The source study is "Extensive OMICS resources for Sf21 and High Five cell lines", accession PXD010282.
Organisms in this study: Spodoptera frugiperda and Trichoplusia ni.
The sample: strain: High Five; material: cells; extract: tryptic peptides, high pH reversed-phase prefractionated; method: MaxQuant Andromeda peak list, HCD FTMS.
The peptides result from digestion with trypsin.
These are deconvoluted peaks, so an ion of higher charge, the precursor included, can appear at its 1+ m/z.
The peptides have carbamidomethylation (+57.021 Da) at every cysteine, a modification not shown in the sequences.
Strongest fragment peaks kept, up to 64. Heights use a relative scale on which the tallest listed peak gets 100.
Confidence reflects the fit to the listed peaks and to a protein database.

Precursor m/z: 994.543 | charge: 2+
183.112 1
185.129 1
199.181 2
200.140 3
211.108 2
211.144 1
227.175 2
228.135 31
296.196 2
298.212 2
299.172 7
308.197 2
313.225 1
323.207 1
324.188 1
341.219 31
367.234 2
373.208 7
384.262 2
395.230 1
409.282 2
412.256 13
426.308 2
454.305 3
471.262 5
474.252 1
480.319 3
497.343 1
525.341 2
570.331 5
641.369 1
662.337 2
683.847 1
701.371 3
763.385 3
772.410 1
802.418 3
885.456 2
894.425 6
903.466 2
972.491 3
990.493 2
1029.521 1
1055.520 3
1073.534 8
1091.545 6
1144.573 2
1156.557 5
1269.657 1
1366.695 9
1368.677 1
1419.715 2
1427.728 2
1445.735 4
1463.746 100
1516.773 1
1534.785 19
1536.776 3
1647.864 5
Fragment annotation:
185.129,IA internal
199.181,LI-CO internal
200.140,a2
211.108,b2-NH3
211.144,PL internal
227.175,LI internal
228.135,b2
298.212,LIA internal
308.197,PPL internal
313.225,a3
323.207,b3-H2O
341.219,b3
373.208,y3
412.256,NLIA internal
426.308,a4
454.305,b4
471.262,PPLY internal
474.252,y4
497.343,a5
525.341,b5
570.331,PPLYV internal
662.337,y6
683.847,y12^2
701.371,PPLYVM internal
763.385,y7
894.425,y8
1156.557,y10
1366.695,y12
1445.735,y13-H2O
1463.746,y13
1516.773,y14-H2O
1534.785,y14
1647.864,y15
Best match: INLIAPPLYVMTTSTPEK
Conf.: 99%
Monoisotopic mass: 1987.0700 Da | Measured neutral mass: 1987.071 Da | Order taken from the database: I1-N2, P7-L8, Y9-V10, T13-S14, P16-K18